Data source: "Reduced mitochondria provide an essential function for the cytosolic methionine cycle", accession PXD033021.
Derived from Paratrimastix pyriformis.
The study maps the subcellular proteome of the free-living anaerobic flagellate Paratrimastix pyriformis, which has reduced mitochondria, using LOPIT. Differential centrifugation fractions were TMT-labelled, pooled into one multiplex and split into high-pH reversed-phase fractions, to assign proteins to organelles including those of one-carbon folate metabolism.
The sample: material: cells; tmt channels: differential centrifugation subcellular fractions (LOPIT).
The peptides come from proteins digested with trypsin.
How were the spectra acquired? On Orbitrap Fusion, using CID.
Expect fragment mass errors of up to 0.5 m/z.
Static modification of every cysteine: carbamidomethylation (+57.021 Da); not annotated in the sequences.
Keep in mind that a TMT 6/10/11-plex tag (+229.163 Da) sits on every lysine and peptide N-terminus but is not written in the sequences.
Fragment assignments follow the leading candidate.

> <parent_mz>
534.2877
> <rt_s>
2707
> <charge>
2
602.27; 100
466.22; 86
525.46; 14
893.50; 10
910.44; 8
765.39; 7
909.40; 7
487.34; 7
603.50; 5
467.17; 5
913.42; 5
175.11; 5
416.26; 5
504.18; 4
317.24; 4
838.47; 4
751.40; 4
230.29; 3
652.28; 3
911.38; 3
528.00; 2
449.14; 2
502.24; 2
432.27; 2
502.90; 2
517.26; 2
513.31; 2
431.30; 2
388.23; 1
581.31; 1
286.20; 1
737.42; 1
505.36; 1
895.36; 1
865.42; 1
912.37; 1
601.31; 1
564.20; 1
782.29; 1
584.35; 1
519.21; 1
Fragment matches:
| m/z | ion |
|---|---|
| 175.11 | y1 |
| 466.22 | y3 |
| 652.28 | y5 |
| 751.40 | y6 |
| 317.24 | b1 |
| 416.26 | b2 |
| 487.34 | b3 |
| 602.27 | b4 |
| 765.39 | b5 |
| 893.50 | b6 |
| 449.14 | y3-NH3 |
| 584.35 | b4-H2O |
| 525.46 | precursor-H2O^2 |
| 467.17 | y3 M+1 |
Sequence: SVADYQR (prob. 99%)
Mods: only the fixed ones
Molecular formula: C43[13C]4H75N12[15N]O15
Theoretical neutral mass: 1066.5610 Da
Intensity explained: 79%
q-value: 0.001
Protein: Plant auxin-responsive GH3 (PAPYR_1799, A0ABQ8UTE5)
Species: Paratrimastix pyriformis